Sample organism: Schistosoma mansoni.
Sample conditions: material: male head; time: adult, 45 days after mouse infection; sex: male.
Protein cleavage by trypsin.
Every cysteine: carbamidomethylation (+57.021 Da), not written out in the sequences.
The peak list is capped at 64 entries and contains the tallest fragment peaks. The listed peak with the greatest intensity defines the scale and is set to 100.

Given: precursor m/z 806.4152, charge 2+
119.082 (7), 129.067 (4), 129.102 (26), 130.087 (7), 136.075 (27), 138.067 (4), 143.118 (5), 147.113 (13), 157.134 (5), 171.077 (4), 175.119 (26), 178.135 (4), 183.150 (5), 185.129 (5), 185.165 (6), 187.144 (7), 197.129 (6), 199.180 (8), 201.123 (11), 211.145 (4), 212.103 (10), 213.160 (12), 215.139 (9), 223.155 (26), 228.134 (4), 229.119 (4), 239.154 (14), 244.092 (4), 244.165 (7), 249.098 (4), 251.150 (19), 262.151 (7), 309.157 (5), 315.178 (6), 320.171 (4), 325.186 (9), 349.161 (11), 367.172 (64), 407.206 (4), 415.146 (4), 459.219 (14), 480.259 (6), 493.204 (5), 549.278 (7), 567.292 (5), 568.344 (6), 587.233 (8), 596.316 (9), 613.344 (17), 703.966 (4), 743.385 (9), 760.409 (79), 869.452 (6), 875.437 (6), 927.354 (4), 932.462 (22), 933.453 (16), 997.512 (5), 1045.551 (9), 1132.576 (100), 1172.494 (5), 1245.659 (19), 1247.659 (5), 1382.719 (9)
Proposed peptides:
1. TQHISIGDFPNINR: 99%
Mods: none; Molecular formula: C70H110N22O22; Bonds covered: 9 of 13; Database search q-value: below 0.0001
What each peak is: 175.119 -> y1; 201.123 -> internal-IS; 212.103 -> b2-H2O; 223.155 -> internal-HI-CO; 228.134 -> internal-NI; 251.150 -> internal-HI; 325.186 -> internal-PNI; 349.161 -> b3-H2O; 367.172 -> b3; 480.259 -> b4; 549.278 -> b5-H2O; 567.292 -> b5; 596.316 -> y5-NH3; 613.344 -> y5; 743.385 -> y6-NH3; 760.409 -> y6; 875.437 -> y7; 932.462 -> y8; 1045.551 -> y9; 1132.576 -> y10; 1245.659 -> y11; 1382.719 -> y12